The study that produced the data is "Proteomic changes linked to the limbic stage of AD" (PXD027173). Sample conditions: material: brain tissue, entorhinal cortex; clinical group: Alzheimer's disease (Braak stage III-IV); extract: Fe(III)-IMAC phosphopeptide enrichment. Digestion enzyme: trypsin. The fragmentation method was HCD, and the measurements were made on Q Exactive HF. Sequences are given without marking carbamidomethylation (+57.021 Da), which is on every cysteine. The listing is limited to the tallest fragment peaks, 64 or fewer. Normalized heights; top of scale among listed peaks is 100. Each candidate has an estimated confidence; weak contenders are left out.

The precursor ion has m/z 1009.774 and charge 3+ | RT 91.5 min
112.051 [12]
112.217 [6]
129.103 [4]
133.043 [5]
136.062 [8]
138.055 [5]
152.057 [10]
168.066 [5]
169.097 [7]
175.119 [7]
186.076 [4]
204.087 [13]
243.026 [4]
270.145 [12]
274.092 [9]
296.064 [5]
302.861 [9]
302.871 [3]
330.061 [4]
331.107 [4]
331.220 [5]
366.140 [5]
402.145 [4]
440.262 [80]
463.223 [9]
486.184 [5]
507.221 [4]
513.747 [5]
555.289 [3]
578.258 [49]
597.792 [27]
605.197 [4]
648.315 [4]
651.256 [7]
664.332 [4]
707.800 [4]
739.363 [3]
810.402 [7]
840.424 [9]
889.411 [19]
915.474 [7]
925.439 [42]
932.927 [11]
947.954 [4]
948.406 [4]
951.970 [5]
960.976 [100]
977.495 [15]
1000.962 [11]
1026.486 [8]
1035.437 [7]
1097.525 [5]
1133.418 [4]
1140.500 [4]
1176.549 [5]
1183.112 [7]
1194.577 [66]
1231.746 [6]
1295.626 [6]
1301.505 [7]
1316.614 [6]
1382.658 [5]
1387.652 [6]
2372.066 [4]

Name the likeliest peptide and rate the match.
AGS(ph)PPDAPGSESPALACSTPATPSGEDPPAR (confidence 0.99)

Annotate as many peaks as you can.
175.119: y1
440.262: y4
555.289: y5
925.439: y9
463.223: y9^2+
1026.486: y10
513.747: y10^2+
1097.525: y11
1194.577: y12
597.792: y12^2+
1295.626: y13
648.315: y13^2+
1382.658: y14
947.954: y19^2+
1176.549: y24^2+
296.064: b3
605.197: b6
1133.418: b12
1301.505: b14
507.221: b6-98
578.258: b7-98
948.406: b11-98
1035.437: b12-98
1316.614: b15-98
1387.652: b16-98
169.097: AP internal
270.145: TPA internal
486.184: PSGED internal
133.043: immonium C(cam)

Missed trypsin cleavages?
Count: 0.

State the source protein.
Phosphatidylinositol polyphosphate 5-phosphatase type IV (INPP5E, Q9NRR6), residues 36 to 66.

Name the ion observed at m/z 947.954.
The signal at m/z 947.954 corresponds to y19^2+, namely the last 19 residues (PALACSTPATPSGEDPPAR), charge 2+.

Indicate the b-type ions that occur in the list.
b3, b6, b12 and b14.